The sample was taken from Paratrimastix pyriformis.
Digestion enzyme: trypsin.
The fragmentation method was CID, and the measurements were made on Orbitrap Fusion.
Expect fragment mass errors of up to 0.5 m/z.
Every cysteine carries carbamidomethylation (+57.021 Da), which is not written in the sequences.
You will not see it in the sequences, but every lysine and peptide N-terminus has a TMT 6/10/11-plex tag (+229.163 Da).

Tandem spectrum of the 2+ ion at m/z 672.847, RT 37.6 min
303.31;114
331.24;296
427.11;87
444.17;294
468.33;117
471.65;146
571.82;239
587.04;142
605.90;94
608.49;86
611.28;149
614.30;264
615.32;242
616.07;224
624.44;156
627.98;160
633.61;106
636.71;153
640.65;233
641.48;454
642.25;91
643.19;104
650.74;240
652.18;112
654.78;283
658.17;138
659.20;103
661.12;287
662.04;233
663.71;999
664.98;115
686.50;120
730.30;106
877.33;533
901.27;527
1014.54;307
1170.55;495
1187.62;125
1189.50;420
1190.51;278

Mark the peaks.
y4 at 444.17, y7 at 730.30, y8 at 877.33, y9 at 1014.54, b1 at 331.24, b2 at 468.33, b3 at 615.32, b4 at 686.50, b6 at 901.27, b9 at 1170.55, y4-NH3 at 427.11, a1 at 303.31, p-H2O++ at 663.71

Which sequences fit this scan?
* THFATNPGDR	99%